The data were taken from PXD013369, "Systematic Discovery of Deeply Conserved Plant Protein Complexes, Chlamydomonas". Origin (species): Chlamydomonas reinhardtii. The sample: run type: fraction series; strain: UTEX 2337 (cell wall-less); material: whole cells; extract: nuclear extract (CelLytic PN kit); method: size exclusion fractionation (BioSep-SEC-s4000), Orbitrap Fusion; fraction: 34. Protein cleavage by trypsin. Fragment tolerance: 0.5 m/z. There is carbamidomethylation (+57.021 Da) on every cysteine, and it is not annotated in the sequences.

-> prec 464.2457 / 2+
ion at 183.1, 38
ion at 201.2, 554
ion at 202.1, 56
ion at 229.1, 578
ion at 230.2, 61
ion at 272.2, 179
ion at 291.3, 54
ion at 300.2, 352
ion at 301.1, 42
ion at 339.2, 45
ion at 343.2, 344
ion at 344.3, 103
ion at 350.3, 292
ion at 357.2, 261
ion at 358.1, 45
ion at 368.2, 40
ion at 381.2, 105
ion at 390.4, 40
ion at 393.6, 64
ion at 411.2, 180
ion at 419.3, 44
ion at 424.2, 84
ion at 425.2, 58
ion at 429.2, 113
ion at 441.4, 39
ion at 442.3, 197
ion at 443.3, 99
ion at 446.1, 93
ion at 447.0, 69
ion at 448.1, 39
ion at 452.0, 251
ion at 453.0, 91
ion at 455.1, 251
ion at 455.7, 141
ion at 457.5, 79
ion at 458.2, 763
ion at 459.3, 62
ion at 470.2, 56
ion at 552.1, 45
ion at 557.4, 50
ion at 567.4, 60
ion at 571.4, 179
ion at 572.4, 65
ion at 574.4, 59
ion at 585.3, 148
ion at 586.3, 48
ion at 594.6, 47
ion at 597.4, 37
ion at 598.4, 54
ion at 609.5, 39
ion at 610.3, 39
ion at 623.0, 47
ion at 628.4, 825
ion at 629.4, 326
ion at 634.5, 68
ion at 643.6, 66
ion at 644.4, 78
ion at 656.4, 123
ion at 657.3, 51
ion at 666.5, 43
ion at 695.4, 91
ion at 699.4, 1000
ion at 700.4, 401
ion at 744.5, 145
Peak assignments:
  343.2 y3
  458.2 y4
  571.4 y5
  628.4 y6
  699.4 y7
  350.3 y7++
  229.1 b2
  300.2 b3
  357.2 b4
  470.2 b5
  585.3 b6
  656.4 b7
  610.3 y6-H2O
  339.2 b4-H2O
  201.2 a2
  442.3 a5
  272.2 y2 or a3
  455.1 parent-H2O++
  358.1 b4 isotope
  459.3 y4 isotope
  572.4 y5 isotope
  586.3 b6 isotope
  629.4 y6 isotope
  657.3 b7 isotope
  700.4 y7 isotope
Leading candidate: DLAGLDAPR
Confidence: 0.99
Other possibilities: nothing close
Mods: none
Precursor mass error: -5.7 ppm
Matched intensity: 71%
Backbone bonds with an ion: 6 of 8
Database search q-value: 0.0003